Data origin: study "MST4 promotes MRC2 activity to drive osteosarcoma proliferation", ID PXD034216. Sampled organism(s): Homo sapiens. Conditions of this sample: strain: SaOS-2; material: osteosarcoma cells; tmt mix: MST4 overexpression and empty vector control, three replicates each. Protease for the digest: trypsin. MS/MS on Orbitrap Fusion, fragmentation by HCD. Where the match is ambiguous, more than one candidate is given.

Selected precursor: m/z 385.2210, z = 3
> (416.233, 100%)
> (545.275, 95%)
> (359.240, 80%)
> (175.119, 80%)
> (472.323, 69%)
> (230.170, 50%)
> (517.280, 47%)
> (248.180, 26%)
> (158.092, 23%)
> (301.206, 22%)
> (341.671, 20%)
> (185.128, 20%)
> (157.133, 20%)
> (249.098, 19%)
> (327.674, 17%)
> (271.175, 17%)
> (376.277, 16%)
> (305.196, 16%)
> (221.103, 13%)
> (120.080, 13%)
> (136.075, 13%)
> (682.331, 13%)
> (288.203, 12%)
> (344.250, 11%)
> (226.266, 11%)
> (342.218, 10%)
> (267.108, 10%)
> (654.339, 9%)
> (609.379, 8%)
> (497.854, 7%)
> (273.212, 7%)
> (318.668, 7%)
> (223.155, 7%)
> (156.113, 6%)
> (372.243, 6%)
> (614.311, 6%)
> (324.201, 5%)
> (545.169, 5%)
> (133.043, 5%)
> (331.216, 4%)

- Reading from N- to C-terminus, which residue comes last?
  R, arginine.

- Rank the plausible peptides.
  (tmt)-ADEHIALR (almost certain, 99%)

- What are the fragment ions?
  {"157.133": "internal-IA-CO", "158.092": "y1-NH3", "175.119": "y1", "185.128": "internal-IA", "230.170": "cleaved tag", "249.098": "internal-EH-H2O", "267.108": "internal-EH", "271.175": "y2-NH3", "273.212": "a1", "288.203": "y2", "301.206": "b1", "305.196": "y5(2+)", "341.671": "b4(2+)", "359.240": "y3", "416.233": "b2", "472.323": "y4", "517.280": "a3", "545.275": "b3", "609.379": "y5", "654.339": "a4", "682.331": "b4"}

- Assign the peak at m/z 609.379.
  For m/z 609.379, the assignment is y5: the last 5 residues (HIALR), charge 1+.

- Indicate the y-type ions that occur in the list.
  y1, y2, y3, y4 and y5.

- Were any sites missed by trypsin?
  No, none.

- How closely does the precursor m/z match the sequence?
  That is an error of -3.7 ppm, since the calculated m/z is 385.2224.